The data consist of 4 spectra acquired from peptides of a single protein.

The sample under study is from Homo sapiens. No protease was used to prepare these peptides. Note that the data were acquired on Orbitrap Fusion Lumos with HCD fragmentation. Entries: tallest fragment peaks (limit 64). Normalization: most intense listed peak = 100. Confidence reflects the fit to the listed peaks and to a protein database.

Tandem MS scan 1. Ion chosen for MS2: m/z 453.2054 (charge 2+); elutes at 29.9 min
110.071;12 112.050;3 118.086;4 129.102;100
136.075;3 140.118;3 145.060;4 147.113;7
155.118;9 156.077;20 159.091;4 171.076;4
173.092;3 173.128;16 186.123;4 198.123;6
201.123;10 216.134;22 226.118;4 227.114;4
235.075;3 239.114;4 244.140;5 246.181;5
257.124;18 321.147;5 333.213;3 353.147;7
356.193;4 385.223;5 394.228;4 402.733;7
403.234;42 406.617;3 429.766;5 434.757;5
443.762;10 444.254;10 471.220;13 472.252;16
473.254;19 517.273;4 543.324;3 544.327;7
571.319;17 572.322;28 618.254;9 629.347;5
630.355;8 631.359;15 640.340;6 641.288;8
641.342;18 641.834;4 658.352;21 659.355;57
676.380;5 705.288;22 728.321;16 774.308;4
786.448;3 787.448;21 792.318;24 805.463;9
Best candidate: LSSM(ox)DVTH (confidence 0.99)
What each peak is:
156.077 → y1
257.124 → y2
356.193 → y3
471.220 → y4
618.254 → y5
705.288 → y6
353.147 → y6^2
792.318 → y7
201.123 → b2
239.114 → y2-H2O
641.288 → y6-CH4SO
321.147 → y6-CH4SO^2
728.321 → y7-CH4SO
774.308 → y7-H2O
173.128 → a2
110.071 → immonium H

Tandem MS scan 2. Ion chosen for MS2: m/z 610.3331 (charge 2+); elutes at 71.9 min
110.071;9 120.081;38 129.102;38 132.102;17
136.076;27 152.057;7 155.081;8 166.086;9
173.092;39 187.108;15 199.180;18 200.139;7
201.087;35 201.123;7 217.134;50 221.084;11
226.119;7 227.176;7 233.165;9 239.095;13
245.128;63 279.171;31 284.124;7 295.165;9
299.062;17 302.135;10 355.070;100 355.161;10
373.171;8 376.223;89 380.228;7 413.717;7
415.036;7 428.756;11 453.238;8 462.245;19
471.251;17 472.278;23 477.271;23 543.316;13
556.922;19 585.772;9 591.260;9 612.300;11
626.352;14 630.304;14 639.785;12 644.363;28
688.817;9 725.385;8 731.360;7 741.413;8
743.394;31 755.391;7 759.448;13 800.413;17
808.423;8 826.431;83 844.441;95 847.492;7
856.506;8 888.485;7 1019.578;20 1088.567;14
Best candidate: AETAKELTPFL (confidence 0.99)
What each peak is:
132.102 → y1
279.171 → y2
376.223 → y3
477.271 → y4
847.492 → y7
1019.578 → y9
201.087 → b2
302.135 → b3
373.171 → b4
630.304 → b6
743.394 → b7
844.441 → b8
471.251 → b9^2
1088.567 → b10
284.124 → b3-H2O
355.161 → b4-H2O
612.300 → b6-H2O
725.385 → b7-H2O
826.431 → b8-H2O
413.717 → b8-H2O^2
462.245 → b9-H2O^2
173.092 → a2
200.139 → int. AK
217.134 → int. PF-CO
245.128 → int. PF
472.278 → int. KELT
120.081 → immonium F

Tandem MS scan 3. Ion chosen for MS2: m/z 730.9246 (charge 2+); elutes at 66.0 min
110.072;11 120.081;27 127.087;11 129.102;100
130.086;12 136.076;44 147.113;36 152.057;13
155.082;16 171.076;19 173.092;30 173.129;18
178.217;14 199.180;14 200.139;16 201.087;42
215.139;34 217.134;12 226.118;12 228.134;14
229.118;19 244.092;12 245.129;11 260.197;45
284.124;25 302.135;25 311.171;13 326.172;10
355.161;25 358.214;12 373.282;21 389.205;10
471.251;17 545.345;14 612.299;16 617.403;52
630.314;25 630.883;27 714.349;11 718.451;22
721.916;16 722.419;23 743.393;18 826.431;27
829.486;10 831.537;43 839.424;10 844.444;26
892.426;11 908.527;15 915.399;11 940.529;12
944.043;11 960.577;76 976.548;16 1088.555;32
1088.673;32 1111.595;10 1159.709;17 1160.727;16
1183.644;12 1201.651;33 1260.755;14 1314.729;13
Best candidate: AETAKELTPFLLK (confidence 0.99)
What each peak is:
147.113 → y1
260.197 → y2
373.282 → y3
617.403 → y5
718.451 → y6
831.537 → y7
960.577 → y8
1088.673 → y9
1159.709 → y10
1260.755 → y11
630.883 → y11^2
201.087 → b2
302.135 → b3
630.314 → b6
743.393 → b7
844.444 → b8
471.251 → b9^2
1088.555 → b10
1201.651 → b11
1314.729 → b12
129.102 → y1-H2O
130.086 → y1-NH3
284.124 → b3-H2O
355.161 → b4-H2O
612.299 → b6-H2O
826.431 → b8-H2O
1183.644 → b11-H2O
173.092 → a2
721.916 → p-H2O^2
200.139 → int. AK
215.139 → int. LT
217.134 → int. PF-CO
245.129 → int. PF
358.214 → int. PFL
120.081 → immonium F
722.419 → p-H2O^2 M+1

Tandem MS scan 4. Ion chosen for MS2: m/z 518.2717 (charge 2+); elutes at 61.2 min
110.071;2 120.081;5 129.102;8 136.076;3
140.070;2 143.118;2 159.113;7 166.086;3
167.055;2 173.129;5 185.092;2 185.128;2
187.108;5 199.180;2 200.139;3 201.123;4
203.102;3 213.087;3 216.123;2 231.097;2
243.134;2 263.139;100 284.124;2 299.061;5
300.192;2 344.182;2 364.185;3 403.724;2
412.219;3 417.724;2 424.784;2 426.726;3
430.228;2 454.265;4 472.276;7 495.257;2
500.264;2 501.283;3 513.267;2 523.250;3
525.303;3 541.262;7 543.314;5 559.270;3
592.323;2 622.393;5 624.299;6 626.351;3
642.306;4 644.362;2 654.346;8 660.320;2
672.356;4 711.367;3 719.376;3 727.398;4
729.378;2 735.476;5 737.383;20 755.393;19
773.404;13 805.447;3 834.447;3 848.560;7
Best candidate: ETAKELTPF (confidence 0.99)
What each peak is:
166.086 → y1
263.139 → y2
364.185 → y3
805.447 → y7
231.097 → b2
430.228 → b4
559.270 → b5
672.356 → b6
773.404 → b7
213.087 → b2-H2O
284.124 → b3-H2O
412.219 → b4-H2O
541.262 → b5-H2O
654.346 → b6-H2O
755.393 → b7-H2O
426.726 → b8-H2O^2
203.102 → a2
644.362 → a6
200.139 → int. AK
243.134 → int. EL
344.182 → int. ELT
472.276 → int. KELT
120.081 → immonium F

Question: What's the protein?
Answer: Glycine N-acyltransferase (GLYAT, Q6IB77).

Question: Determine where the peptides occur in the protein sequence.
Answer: AETAKELTPFL (137-147), AETAKELTPFLLK (137-149), ETAKELTPF (138-146), LSSMDVTH (170-177).

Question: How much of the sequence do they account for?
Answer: The peptides include 21 of the 296 residues of the protein (7%).